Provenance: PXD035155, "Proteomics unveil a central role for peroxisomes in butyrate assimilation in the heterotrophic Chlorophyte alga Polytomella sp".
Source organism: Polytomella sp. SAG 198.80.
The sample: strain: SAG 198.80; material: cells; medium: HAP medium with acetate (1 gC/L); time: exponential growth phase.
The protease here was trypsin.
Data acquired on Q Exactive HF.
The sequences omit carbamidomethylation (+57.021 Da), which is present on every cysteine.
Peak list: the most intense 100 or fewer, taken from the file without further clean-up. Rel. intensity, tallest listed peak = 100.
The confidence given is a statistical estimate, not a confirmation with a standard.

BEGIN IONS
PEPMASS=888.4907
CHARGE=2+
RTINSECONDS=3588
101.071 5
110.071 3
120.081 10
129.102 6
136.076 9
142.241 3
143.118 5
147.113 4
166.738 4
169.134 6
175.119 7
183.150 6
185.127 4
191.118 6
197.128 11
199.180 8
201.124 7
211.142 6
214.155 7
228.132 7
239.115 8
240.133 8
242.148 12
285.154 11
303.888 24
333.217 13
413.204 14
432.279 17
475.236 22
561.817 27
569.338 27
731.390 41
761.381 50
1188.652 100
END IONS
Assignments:
ion	m/z
y1	147.113
y3	333.217
y4	432.279
y5	569.338
y10	1188.652
b4	475.236
y1-H2O	129.102
a2	191.118
int(QI-CO)	214.155
int(QI)	242.148
immonium Q	101.071
immonium H	110.071
immonium F	120.081
immonium Y	136.076
Assignment: AFQQILTEIYHVVSK [90%]
Elemental formula: C83H130N20O23
Calculated monoisotopic mass: 1774.9618 Da
Share of listed intensity explained: 48%
Backbone bonds with an ion: 6 of 14
Source protein: Uncharacterized protein (PPAR00522_LOCUS6464, A0A7S0YH17)
Observed mass: 1774.967 Da
Order not shown by the fragments: A1-Q4, L6-Y10, V13-S14